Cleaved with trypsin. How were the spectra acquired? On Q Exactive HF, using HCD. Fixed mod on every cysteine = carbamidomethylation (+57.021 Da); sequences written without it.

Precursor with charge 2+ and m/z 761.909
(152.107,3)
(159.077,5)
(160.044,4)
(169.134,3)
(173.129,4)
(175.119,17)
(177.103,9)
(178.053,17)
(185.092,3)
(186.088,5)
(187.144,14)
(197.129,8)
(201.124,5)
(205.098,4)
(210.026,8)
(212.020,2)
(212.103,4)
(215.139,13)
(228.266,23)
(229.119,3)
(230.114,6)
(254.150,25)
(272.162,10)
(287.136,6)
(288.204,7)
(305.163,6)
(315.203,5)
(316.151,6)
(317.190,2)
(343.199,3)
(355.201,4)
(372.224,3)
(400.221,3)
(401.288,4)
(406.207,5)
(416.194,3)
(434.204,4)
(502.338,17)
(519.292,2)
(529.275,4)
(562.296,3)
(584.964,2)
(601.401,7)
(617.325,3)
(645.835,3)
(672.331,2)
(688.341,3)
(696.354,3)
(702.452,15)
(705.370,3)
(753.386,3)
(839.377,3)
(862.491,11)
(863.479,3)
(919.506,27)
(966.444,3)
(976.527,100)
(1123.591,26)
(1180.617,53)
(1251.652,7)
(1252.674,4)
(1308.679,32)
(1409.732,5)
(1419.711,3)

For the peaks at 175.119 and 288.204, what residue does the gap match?
The gap equals 113.085 and corresponds to leucine or isoleucine (L/I), which has a residue mass of 113.084.

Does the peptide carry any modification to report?
No, none to report.

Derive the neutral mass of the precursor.
Taking the proton mass 1.00728 off the m/z and then multiplying by 2 gives 1521.803 Da.

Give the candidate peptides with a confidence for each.
1. LTGAGFGGCTVTLLR 0.99

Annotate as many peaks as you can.
175.119 y1, 288.204 y2, 401.288 y3, 502.338 y4, 601.401 y5, 702.452 y6, 862.491 y7, 919.506 y8, 976.527 y9, 1123.591 y10, 562.296 y10^2, 1180.617 y11, 1251.652 y12, 1308.679 y13, 1409.732 y14, 705.370 y14^2, 215.139 b2, 272.162 b3, 343.199 b4, 400.221 b5, 617.325 y12-18^2, 645.835 y13-18^2, 696.354 y14-18^2, 197.129 b2-18, 254.150 b3-18, 529.275 b6-18, 187.144 a2, 315.203 a4, 372.224 a5, 753.386 parent-17^2, 159.077 internal TG, 173.129 internal TV-28, 177.103 internal GF-28, 186.088 internal GAG, 201.124 internal TV, 205.098 internal GF, 212.103 internal TGA-18, 230.114 internal TGA, 287.136 internal TGAG

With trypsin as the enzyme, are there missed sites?
None were missed.

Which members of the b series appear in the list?
b2, b3, b4 and b5.

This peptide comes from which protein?
Galactokinase-like isoform X1 (LOC112456153, A0A6J1PWQ0, Temnothorax curvispinosus), residues 343 to 357; it is shared, with other genes numbering 1.

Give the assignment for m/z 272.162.
The peak at m/z 272.162 belongs to b3, i.e. the first 3 residues (LTG), charge 1+.